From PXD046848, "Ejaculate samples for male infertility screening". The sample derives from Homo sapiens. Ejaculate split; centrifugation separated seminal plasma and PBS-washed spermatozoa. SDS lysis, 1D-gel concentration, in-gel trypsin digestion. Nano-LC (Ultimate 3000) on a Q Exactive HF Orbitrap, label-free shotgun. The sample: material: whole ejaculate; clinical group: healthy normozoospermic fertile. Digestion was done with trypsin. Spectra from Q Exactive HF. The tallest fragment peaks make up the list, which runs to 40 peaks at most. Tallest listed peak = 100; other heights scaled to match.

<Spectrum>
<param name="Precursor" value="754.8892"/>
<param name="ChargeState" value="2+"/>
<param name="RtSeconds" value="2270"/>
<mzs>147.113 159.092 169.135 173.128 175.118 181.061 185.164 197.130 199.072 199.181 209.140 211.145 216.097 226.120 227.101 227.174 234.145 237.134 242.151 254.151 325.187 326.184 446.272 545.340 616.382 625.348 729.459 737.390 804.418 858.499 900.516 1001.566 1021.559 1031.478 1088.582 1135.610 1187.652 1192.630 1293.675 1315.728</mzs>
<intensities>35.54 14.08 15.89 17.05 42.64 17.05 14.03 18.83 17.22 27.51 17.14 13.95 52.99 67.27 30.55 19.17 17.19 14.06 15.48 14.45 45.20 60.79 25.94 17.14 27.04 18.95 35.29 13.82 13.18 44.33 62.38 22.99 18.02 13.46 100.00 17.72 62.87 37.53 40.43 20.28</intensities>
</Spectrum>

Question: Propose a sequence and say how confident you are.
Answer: SQTGNYELAVALSR
Est. probability: 0.99

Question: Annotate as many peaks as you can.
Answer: 216.097 = b2, 858.499 = y8, 175.118 = y1, 1293.675 = y12, 1192.630 = y11, 729.459 = y7, 616.382 = y6, 446.272 = y4, 1021.559 = y9, 1135.610 = y10, 199.072 = b2-17, 545.340 = y5, 242.151 = internal AVA

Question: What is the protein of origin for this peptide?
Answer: Dolichyl-diphosphooligosaccharide--protein glycosyltransferase 48 kDa subunit (DDOST, P39656), residues 284 to 297.

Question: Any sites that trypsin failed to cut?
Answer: Missed cleavages: none.

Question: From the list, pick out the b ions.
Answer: b2.